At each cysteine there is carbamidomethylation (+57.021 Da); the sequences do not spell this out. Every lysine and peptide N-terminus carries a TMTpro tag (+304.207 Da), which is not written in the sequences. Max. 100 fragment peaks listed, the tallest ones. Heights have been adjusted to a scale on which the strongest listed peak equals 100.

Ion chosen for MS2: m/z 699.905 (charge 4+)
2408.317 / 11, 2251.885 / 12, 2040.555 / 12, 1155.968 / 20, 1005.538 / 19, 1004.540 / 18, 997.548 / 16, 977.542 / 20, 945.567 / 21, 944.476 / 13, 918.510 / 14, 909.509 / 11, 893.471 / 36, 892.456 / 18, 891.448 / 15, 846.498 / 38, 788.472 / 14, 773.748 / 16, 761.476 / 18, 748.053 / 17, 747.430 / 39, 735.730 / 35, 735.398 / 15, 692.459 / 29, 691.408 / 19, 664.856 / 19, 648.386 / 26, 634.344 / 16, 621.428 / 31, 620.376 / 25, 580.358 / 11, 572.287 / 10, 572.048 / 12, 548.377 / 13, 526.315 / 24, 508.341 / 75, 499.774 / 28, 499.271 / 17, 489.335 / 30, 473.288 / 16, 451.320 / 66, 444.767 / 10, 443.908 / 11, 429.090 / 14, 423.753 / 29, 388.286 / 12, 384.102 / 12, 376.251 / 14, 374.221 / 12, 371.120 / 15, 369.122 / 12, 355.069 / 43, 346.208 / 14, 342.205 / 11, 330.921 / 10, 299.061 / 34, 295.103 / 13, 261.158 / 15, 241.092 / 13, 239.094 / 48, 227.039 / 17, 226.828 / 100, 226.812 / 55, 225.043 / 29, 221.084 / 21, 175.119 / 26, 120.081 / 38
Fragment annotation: 451.320 (y(1) +K) | 508.341 (y(2) +G) | 621.428 (y(3) +L) | 692.459 (y(4) +A) | 634.344 (b(4)) | 747.430 (b(5) +L) | 846.498 (b(6) +V) | 945.567 (b(7) +V)
Proposed peptide: QGSGLVVVSATSGTTNDLIALGK
Confidence: 90%
Alternative assignments: nothing close
Formula: C109[13C]14H212N28[15N]4O40 | Calculated mass: 2795.5890 Da | Order not shown by the fragments: Q1-G4, V8-I19

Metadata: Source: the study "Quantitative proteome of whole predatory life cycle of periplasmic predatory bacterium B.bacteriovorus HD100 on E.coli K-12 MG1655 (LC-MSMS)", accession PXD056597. The origin of the sample is Bdellovibrio bacteriovorus HD100. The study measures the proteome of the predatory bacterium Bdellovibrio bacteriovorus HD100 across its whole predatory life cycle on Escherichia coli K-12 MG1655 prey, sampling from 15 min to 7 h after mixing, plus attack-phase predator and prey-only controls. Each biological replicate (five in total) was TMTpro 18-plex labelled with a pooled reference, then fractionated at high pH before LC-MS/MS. The sample: strain: HD100 and K-12 MG1655; material: cell pellet; genotype: wild type; medium: Ca/HEPES buffer. The proteins underwent trypsin digestion. The mass spectrometer was Orbitrap Fusion Lumos.